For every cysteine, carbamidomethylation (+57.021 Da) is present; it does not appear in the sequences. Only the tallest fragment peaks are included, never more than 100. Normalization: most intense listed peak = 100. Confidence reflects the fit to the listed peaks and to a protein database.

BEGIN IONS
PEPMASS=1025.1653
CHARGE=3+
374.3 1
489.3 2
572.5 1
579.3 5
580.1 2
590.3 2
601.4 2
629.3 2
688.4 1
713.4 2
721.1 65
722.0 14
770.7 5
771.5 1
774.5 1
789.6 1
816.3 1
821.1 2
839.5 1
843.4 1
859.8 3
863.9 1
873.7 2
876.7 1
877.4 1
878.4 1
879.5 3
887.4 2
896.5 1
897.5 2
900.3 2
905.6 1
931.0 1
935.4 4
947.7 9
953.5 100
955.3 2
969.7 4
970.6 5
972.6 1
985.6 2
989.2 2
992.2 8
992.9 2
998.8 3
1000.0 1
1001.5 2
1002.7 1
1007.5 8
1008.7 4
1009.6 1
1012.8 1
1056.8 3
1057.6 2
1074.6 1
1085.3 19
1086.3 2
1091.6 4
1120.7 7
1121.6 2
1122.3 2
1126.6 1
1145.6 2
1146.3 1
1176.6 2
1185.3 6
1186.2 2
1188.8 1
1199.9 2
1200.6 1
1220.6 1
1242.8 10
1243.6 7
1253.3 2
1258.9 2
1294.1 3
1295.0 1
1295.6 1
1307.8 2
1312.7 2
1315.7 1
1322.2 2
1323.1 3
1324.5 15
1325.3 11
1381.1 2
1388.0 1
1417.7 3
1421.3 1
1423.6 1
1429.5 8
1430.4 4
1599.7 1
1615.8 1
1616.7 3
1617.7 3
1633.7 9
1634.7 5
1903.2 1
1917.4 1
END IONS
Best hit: SEPIYDEAGENNNTVPSVRPPVYTEPAK, 99%
Modifications: none
Observed mass: 3072.474 Da
Peak labels: 579.3 y10(2+); 721.1 y13(2+); 770.7 y14(2+); 900.3 b17-H2O(2+); 935.4 y17(2+); 953.5 y26(3+); 992.2 y18(2+); 1001.5 y9; 1002.7 y9 M+1; 1056.8 y19(2+); 1085.3 y20(2+); 1091.6 b10; 1120.7 y21(2+); 1185.3 y22(2+); 1242.8 y23(2+); 1324.5 y24(2+); 1429.5 y26(2+); 1616.7 b15-NH3; 1617.7 b15-NH3 M+1; 1633.7 b15; 1634.7 b15 M+1

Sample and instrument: The specimen is from Magallana gigas. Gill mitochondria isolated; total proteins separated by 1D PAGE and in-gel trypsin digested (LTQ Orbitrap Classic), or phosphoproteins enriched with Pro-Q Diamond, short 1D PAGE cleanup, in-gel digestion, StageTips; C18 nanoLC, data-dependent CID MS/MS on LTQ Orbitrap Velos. Experimental condition: material: gill mitochondria; extract: phosphoprotein-enriched mitochondrial proteins. Protease for the digest: trypsin. Fragment masses are of low resolution, good to about 0.5 m/z.